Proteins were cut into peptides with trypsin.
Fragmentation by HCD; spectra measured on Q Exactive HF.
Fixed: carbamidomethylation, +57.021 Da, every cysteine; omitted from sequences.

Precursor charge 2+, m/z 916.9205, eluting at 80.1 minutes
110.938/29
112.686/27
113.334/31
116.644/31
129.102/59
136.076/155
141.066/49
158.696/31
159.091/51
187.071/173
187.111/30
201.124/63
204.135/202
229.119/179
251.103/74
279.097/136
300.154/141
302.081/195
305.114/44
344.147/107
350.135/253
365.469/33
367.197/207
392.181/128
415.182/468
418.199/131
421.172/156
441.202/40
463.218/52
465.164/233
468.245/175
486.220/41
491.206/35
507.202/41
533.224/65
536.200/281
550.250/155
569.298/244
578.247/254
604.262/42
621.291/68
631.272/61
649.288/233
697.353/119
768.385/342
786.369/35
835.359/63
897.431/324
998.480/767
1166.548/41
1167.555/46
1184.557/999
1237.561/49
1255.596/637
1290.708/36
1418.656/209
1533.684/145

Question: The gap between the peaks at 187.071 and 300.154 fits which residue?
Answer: Difference 113.083, in line with leucine or isoleucine (L/I) (residue mass 113.084).

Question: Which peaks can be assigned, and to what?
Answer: y10 = 1184.557; y9 = 998.480; y11 = 1255.596; b4 = 415.182; y7 = 768.385; y8 = 897.431; b5 = 578.247; internal-DYA = 350.135; y5 = 569.298; b6 = 649.288; y12 = 1418.656; y3 = 367.197; y2 = 204.135; internal-DI = 229.119; y4 = 468.245; b2 = 187.071; a5 = 550.250; imm. Y = 136.076; y13 = 1533.684; b3 = 300.154; internal-DY = 279.097; internal-IDY = 392.181; y6 = 697.353; internal-DID = 344.147; internal-DY-28 = 251.103; a6 = 621.291; internal-DI-28 = 201.124; b7 = 835.359; b6-18 = 631.272; y1-18 = 129.102; internal-IDYA = 463.218; imm. W = 159.091; y10-18 isotope = 1167.555; y10-18 = 1166.548; y2-17 = 187.111

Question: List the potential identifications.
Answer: ADIDYAWTEAQTTYGK (prob. 0.99)

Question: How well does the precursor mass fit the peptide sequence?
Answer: Taking 916.9205 as the calculated m/z, the error equals 0.0 ppm.

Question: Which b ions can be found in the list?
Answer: b2, b3, b4, b5, b6 and b7.